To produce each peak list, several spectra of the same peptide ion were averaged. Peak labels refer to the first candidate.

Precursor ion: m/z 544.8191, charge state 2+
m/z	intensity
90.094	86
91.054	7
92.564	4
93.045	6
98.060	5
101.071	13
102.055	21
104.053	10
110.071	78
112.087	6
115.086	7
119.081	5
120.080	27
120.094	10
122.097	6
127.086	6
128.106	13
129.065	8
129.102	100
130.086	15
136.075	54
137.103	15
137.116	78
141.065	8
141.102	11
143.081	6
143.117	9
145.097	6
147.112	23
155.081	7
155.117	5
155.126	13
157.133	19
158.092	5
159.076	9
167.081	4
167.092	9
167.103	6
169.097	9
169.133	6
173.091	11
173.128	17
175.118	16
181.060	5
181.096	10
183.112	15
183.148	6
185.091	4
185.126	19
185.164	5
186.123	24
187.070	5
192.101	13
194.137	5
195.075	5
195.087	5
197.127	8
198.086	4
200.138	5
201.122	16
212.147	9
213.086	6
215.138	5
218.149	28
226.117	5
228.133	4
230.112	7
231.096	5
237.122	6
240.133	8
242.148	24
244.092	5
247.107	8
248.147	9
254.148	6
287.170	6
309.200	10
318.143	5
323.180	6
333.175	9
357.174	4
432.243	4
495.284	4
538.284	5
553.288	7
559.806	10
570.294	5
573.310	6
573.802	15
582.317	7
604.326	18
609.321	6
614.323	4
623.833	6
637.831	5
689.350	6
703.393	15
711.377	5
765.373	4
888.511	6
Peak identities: 129.102 (y1-18) | 130.086 (y1-17) | 147.112 (y1) | 173.128 (a2) | 183.112 (b2-18) | 200.138 (y2-18) | 201.122 (b2) | 218.149 (y2) | 240.133 (b3-18) | 333.175 (y3) | 432.243 (y4) | 495.284 (y10^2) | 604.326 (y6) | 703.393 (y7) | 888.511 (y9)
Best candidate: VTGKVTAVDAK
Conf.: fairly confident, 90%
Could also be: nothing close
Calculated monoisotopic mass: 1087.6237 Da | Bonds covered: 8 of 10 | Protein match: Small ribosomal subunit protein bS1 (rpsA, P0AG67) | Protein positions: 454-464 | Organism: Escherichia coli | Order taken from the database: G3-K4, T6-A7

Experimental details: Species of origin: Escherichia coli. Acquired with HCD fragmentation.